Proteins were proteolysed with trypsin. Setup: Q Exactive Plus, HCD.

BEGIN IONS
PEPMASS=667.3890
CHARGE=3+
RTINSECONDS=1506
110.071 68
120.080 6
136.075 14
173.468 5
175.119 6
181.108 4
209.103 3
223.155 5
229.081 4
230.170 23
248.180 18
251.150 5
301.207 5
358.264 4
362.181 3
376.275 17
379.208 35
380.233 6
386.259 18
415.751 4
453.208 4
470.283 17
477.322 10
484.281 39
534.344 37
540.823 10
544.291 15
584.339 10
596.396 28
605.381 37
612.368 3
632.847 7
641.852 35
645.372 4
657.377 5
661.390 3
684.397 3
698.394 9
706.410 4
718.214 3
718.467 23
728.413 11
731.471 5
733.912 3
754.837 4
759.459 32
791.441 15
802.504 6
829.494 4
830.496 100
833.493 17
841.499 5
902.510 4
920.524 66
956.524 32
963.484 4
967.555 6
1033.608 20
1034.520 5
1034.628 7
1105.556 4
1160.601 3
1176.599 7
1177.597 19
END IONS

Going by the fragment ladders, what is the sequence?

For the precursor at m/z 667.3890 in charge state 3+, the neutral mass is 1999.145 Da.

The y ladder begins at 19.018 (water plus a proton) and is read from the C-terminus:
y1 376.275: +357.257 = K(+229.16)
y2 477.322: +101.047 = T
y3 534.344: +57.022 = G
y4 605.381: +71.037 = A
y5 718.467: +113.086 = L/I
y6 833.493: +115.026 = D
y7 920.524: +87.031 = S
y8 1033.608: +113.084 = L/I
End of the y ladder to MH+: 966.54 = a gap, not read here

b ladder, read from the N-terminal end, beginning with a proton (1.007):
b ion 386.259: +385.252 = a mass that would fit R, or G + V, after taking off the terminal +229.16
b ion 596.396: +210.137 = a mass that would fit L/I + P
b ion 759.459: +163.063 = Y
b ion 830.496: +71.037 = A
b ion 967.555: +137.059 = H

These singly charged ions give only part of the sequence: (385.252 Da)(210.137 Da)YAHLSDLAGTK(+229.16). L stands for leucine or isoleucine, which have the same mass.

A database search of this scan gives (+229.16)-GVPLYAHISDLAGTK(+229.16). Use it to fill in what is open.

Gap 385.252 -> (+229.16)-GV (385.253)
Gap 210.137 -> PL (210.137)
The whole peptide comes to 1999.151 Da, against 1999.145 measured.

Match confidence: near certain, 99%
Interpreted peaks:
110.071	imm. H
136.075	imm. Y
181.108	int AH-CO
209.103	int AH
223.155	int HI-CO
230.170	cleaved tag
251.150	int HI
358.264	a2
376.275	y1
386.259	b2
453.208	int HISD
477.322	y2
484.281	b7²⁺
534.344	y3
540.823	b8²⁺
584.339	b9²⁺
596.396	b4
605.381	y4
632.847	b10-H2O²⁺
641.852	b10²⁺
661.390	prec-H2O³⁺
698.394	b11²⁺
718.467	y5
733.912	b12²⁺
759.459	b5
802.504	a6
830.496	b6
833.493	y6
902.510	y7-H2O
920.524	y7
967.555	b7
1033.608	y8
Probably mixed in: (+229.16)-AAGDLALDFGR, charge 2, m/z 667.87; its peaks: y1 175.119, y3 379.208, b4 544.291, b5 657.377, b6 728.413, y7 791.441, b7 841.499, b8 956.524, y9 963.484, y10 1034.520